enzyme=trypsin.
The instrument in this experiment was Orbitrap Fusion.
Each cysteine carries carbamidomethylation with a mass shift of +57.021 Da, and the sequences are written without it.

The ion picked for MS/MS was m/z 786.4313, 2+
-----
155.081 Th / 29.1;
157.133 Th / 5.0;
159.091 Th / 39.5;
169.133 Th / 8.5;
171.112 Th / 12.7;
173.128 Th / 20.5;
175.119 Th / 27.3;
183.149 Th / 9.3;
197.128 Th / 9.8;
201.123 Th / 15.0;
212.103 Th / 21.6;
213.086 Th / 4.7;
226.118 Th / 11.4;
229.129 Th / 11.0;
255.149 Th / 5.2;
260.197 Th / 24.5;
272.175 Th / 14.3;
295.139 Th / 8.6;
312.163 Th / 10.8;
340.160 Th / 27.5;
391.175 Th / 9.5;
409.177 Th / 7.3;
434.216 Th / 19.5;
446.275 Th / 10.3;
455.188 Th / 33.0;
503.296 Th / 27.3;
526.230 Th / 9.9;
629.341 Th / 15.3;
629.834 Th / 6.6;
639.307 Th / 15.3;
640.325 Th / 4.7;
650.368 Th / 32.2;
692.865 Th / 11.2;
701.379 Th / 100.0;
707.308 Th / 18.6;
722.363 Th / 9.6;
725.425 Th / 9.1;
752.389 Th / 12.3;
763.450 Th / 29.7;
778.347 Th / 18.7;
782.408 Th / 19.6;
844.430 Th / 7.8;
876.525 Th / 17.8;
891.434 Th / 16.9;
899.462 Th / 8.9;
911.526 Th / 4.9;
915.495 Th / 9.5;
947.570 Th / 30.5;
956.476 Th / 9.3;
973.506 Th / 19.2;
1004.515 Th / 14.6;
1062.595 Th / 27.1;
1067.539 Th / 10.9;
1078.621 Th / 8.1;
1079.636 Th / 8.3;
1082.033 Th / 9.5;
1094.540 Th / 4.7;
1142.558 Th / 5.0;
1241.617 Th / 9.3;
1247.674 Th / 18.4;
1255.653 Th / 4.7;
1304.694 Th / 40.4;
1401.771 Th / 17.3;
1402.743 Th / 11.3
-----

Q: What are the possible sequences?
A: AVPGGQDALLFGWLK
Estimated confidence: 99%

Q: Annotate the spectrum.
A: 701.379: y13++, 1304.694: y12, 159.091: immonium W, 455.188: PGGQD internal, 650.368: y5, 947.570: y8, 763.450: y6, 155.081: PG internal, 340.160: PGGQ internal, 503.296: y4, 1062.595: y9, 260.197: y2, 212.103: PGG internal, 1247.674: y11, 876.525: y7, 171.112: b2, 692.865: y13-NH3++, 446.275: y3, 197.128: VP internal, 391.175: FGW internal, 169.133: VP-CO internal

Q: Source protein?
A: Hydroxydechloroatrazine ethylaminohydrolase, putative (SPO2957, Q5LP91, Ruegeria pomeroyi), residues 73 to 87.

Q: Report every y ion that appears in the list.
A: y2, y3, y4, y5, y6, y7, y8, y9, y11, y12 and y13.

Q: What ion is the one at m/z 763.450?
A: The m/z 763.450 peak is y6, meaning the last 6 residues (LFGWLK), charge 1+.

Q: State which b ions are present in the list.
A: b2.